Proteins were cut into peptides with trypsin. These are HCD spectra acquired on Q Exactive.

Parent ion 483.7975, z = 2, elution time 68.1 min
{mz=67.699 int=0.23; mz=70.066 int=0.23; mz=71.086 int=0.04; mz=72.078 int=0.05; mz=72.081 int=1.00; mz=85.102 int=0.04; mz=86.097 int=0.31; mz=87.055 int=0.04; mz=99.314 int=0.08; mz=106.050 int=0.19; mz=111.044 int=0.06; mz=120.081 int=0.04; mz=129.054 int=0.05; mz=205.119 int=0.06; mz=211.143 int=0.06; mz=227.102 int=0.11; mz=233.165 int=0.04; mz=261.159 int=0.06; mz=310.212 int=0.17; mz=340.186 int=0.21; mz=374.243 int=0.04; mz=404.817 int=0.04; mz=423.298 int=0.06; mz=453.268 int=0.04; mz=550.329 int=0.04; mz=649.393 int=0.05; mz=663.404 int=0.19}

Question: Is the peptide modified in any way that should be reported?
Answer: No, none.

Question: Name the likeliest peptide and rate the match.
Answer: IPEIPLVVS 99%

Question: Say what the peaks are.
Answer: imm(V) (72.08), imm(L/I) (86.10), imm(P) (70.07), b3 (340.19), y1 (106.05), b6 (663.40), int. PLV (310.21), int. PE (227.10), b2 (211.14), int. IPLV (423.30), y2 (205.12), int. PEIPLV (649.39), b4 (453.27), b5 (550.33)